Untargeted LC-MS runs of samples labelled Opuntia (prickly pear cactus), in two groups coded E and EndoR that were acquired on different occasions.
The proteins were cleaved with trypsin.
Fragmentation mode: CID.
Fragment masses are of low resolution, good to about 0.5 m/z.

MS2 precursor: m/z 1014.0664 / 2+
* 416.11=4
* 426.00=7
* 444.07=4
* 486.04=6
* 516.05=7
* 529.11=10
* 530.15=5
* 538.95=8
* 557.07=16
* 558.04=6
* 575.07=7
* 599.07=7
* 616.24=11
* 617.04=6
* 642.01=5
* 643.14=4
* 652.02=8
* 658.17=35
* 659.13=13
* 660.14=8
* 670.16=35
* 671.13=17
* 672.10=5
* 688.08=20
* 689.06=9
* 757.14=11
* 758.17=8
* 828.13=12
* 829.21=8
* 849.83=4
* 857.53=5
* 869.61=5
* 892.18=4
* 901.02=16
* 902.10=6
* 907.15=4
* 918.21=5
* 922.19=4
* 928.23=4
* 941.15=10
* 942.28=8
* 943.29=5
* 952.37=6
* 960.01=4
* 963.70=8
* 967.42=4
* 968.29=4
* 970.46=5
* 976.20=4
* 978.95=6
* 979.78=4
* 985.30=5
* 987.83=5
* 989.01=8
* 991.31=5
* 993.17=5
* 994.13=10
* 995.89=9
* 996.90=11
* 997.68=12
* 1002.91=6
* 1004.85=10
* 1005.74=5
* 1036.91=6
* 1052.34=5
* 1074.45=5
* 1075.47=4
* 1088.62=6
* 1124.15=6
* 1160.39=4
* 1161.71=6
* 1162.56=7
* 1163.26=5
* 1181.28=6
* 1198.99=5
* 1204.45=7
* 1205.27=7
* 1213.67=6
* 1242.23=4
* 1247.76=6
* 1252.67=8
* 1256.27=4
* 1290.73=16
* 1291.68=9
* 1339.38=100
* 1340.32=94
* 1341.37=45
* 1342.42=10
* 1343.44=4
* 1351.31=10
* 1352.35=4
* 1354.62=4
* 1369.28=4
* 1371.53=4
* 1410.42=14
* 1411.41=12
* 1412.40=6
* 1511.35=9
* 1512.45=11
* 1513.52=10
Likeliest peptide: IISMATAPSDVLAVELLQR
Reliability: 0.99
Formula: C89H155N23O28S; Precursor mass error: +2.5 ppm; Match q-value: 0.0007; Cleavage: one end was not made by the enzyme
Peak annotations: 416.11 y3; 516.05 b5; 529.11 y4; 599.07 b6-H2O; 658.17 y5; 659.13 y5 isotope; 670.16 y12++ or b7-H2O; 688.08 b7; 689.06 b7 isotope; 757.14 y6; 828.13 y7; 829.21 y7 isotope; 901.02 y17++; 941.15 y8; 942.28 y8 isotope; 1004.85 prec-H2O++; 1181.28 b12-H2O; 1339.38 y12; 1340.32 y12 isotope; 1351.31 b14-H2O; 1352.35 b14-H2O isotope; 1410.42 y13; 1411.41 y13 isotope; 1511.35 y14